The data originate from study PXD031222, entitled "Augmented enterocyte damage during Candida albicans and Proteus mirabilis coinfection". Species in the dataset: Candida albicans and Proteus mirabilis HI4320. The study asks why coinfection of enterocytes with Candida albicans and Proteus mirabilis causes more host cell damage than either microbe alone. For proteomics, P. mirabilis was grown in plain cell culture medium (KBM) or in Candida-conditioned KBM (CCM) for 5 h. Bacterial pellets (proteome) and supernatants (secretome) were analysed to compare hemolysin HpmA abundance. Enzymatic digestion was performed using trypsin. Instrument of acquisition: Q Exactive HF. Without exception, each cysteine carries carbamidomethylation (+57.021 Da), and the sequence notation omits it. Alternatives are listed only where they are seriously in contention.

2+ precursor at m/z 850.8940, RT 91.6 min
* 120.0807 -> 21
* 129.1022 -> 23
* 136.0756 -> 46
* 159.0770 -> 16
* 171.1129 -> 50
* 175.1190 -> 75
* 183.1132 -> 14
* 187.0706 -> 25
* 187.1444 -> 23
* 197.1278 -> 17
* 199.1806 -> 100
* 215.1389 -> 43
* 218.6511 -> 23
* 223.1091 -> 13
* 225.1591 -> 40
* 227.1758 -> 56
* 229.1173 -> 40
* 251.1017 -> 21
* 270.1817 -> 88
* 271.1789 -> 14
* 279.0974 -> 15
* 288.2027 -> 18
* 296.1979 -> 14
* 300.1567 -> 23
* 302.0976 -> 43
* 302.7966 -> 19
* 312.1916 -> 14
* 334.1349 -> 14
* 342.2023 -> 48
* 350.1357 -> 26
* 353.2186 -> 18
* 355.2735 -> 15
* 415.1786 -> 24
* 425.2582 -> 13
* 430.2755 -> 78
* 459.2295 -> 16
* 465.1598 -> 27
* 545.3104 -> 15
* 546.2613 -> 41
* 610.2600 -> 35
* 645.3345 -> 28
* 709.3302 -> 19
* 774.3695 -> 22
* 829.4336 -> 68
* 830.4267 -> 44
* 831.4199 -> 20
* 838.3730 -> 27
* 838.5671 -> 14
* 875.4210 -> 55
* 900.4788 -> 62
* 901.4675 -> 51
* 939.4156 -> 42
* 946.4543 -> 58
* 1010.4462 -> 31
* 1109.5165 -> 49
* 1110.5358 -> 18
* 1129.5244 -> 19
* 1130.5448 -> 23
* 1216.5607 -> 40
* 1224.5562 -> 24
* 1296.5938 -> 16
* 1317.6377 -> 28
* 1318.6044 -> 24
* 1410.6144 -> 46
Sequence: ILDADYATEVSNM[+15.9949]SR (0.99)
PTMs: oxidation on M13 | Molecular formula: C70H113N19O28S | Calculated monoisotopic mass: 1699.7723 Da | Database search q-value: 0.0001 | Residues the ladder does not order: A4-A7, S11-S14
Assignments: immonium Y = 136.0756; y1+ = 175.1190; a2+ = 199.1806; b2+ = 227.1758; internal-LDA = 300.1567; internal-DAD = 302.0976; b3+ = 342.2023; internal-ADY = 350.1357; y4-CH4SO+ = 459.2295; internal-DADY = 465.1598; y5-CH4SO+ = 546.2613; y5+ = 610.2600; y6-CH4SO+ = 645.3345; y6+ = 709.3302; y7-CH4SO+ = 774.3695; y7+ = 838.3730; y8-CH4SO+ = 875.4210; y8+ = 939.4156; y9-CH4SO+ = 946.4543; y10-CH4SO+ = 1109.5165; y11-CH4SO+ = 1224.5562; y13-CH4SO+ = 1410.6144